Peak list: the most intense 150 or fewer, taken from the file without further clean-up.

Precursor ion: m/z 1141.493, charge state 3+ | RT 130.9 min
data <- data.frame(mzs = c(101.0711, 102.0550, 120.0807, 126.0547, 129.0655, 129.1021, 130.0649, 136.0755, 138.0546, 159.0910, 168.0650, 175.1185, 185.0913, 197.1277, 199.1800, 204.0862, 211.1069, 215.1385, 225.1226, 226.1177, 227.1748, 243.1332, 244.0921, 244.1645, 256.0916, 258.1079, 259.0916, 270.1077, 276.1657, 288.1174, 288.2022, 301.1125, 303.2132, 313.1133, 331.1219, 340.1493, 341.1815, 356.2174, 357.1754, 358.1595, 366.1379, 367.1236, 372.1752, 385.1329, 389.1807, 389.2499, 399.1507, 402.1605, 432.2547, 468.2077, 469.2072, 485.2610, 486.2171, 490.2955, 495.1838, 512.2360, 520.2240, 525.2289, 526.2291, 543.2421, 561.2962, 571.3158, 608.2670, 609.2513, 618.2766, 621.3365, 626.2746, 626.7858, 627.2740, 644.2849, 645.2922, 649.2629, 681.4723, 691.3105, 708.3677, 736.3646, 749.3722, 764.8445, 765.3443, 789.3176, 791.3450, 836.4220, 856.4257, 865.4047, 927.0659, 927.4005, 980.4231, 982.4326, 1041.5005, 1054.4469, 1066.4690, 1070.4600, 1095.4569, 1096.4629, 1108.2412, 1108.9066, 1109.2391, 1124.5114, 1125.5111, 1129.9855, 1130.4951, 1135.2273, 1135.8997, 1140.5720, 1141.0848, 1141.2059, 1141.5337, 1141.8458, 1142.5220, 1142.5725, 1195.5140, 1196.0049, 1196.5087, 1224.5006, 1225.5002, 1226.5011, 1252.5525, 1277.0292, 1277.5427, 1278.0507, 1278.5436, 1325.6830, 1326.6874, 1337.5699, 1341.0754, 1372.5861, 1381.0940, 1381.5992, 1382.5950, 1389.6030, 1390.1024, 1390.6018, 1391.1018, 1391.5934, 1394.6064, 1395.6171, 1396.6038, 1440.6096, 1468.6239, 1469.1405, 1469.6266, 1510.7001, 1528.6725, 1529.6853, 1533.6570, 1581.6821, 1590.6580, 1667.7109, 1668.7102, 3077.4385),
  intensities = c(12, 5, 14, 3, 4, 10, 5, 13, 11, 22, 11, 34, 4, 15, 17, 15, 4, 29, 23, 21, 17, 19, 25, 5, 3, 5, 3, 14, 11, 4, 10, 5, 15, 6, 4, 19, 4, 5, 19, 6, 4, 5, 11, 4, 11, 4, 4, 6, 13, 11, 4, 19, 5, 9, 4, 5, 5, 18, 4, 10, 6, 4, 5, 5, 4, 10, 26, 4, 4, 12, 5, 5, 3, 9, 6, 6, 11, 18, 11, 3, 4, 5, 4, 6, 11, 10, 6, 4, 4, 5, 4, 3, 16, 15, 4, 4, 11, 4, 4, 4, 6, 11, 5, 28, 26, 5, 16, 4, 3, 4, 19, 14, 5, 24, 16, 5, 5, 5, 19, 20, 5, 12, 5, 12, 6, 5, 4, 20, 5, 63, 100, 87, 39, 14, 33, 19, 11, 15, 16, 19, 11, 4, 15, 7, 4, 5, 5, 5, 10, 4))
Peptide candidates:
1) ELDQGTPQYMENMEQVFEQC[+57.0215]QQFEEKR isolated at M+1, probability 0.90
Modifications: carbamidomethylation on C20
Formula: C144H217N39O52S3
Protein: Protein kinase C and casein kinase substrate in neurons protein 2 (PACSIN2, Q9UNF0)
Position in protein: 214-240
Interpreted peaks: 101.07 -> Imm-Q, 102.06 -> a1, 120.08 -> Imm-F, 136.08 -> Imm-Y, 175.12 -> y1, 215.14 -> a2, 225.12 -> b2-H2O, 226.12 -> int(PQ), 243.13 -> b2, 244.09 -> int(DQ), 258.11 -> int(EQ), 259.09 -> int(EE), 301.11 -> int(DQG), 303.21 -> y2, 340.15 -> b3-H2O, 357.18 -> int(LDQ), 358.16 -> b3, 389.18 -> int(PQY), 402.16 -> int(DQGT), 432.25 -> y3, 468.21 -> b4-H2O, 469.21 -> b4-H2O isotope, 486.22 -> b4, 520.22 -> int(PQYM), 525.23 -> b5-H2O, 526.23 -> b5-H2O isotope, 543.24 -> b5, 561.30 -> y4, 618.28 -> y9-NH3(2+), 626.27 -> b6-H2O, 626.79 -> y9(2+), 627.27 -> b6-H2O isotope, 644.28 -> b6, 645.29 -> b6 isotope, 649.26 -> int(PQYME), 691.31 -> y10(2+), 708.37 -> y5, 764.84 -> y11(2+), 765.34 -> y11(2+) isotope, 836.42 -> y6, 1124.51 -> y8, 1125.51 -> y8 isotope, 1129.99 -> y17(2+), 1130.50 -> y17(2+) isotope, 1195.51 -> y18(2+), 1252.55 -> y9, 1277.03 -> y19(2+), 1341.08 -> y20(2+), 1381.09 -> y21-NH3(2+), 1381.60 -> y10, 1382.60 -> y10 isotope, 1389.60 -> y21(2+), 1390.10 -> y21(2+) isotope, 1390.60 -> y21(2+) 2nd isotope, 1391.10 -> y21(2+) 3rd isotope, 1468.62 -> y23(2+), 1528.67 -> y11, 1529.69 -> y11 isotope

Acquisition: Species of origin: Homo sapiens. Sample conditions: method: strong cation exchange fractionation; extract: strong cation exchange peptide fraction; fraction: SCX fraction 4. The digesting enzyme was trypsin. The peptide ions were fragmented by HCD.